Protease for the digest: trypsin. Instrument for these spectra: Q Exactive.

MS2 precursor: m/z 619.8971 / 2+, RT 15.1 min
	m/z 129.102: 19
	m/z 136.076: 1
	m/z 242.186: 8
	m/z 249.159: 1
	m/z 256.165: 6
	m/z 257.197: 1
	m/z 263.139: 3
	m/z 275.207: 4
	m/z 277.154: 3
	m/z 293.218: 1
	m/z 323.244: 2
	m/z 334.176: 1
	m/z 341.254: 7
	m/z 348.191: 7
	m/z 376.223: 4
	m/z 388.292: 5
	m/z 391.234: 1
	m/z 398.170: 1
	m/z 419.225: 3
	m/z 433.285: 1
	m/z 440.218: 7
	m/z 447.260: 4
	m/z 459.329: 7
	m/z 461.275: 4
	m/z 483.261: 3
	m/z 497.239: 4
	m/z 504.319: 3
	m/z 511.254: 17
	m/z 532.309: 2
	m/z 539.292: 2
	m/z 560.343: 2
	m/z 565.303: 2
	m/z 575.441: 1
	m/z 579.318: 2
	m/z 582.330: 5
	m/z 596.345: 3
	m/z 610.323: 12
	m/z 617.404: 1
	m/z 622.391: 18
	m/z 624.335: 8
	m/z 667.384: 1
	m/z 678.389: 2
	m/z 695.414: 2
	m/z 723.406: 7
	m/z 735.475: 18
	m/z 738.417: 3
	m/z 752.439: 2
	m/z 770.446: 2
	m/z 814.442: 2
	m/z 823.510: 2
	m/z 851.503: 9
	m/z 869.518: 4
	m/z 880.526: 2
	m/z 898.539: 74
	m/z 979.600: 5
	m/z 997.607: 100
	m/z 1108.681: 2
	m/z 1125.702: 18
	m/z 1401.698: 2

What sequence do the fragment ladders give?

A neutral mass of 1237.780 Da follows from the precursor at m/z 619.8971 with charge 2+.

Stepping through the y ions from the C-terminus, beginning from water plus a proton (19.018):
y2 275.207: +256.189 = perhaps K + K
y3 388.292: +113.085 = L/I
y4 459.329: +71.037 = A
y5 622.391: +163.062 = Y
y6 735.475: +113.084 = L/I
y7 898.539: +163.064 = Y
y8 997.607: +99.068 = V
y9 1125.702: +128.095 = K
From: last y ion; to: whole peptide (MH+); difference: 113.08 = L/I

We read the b series from the N-terminus, starting from a proton (1.007):
b2 242.186: +241.179 = a gap that may be K + L/I (this step gives no order)
b3 341.254: +99.068 = V
b4 504.319: +163.065 = Y
b5 617.404: +113.085 = L/I
b7 851.503: +234.099 = a gap that may be A + Y, or F + S, or H + P (this step gives no order)
Interval from the last b ion to the full peptide (MH+ less H2O): 369.27 = a stretch that the mass alone does not identify

Together the steps give LKVYLYAL[256.189 Da], with each open stretch written as its mass. Leu and Ile weigh the same, so both are written L.

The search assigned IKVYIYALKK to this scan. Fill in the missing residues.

256.189: KK, 256.190 by calculation
Peptide mass: 1237.780 Da (calculated).

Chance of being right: 0.99
Peaks accounted for: 129.102 y1-H2O | 136.076 Imm-Y | 242.186 b2 | 249.159 YI-CO internal | 257.197 y2-H2O | 263.139 VY internal | 275.207 y2 | 277.154 YI internal | 323.244 b3-H2O | 341.254 b3 | 348.191 IYA internal | 376.223 VYI internal | 388.292 y3 | 391.234 KVY internal | 440.218 YIY internal | 459.329 y4 | 461.275 IYAL internal | 504.319 b4 | 511.254 YIYA internal | 617.404 b5 | 622.391 y5 | 735.475 y6 | 823.510 a7 | 851.503 b7 | 898.539 y7 | 997.607 y8 | 1108.681 y9-NH3 | 1125.702 y9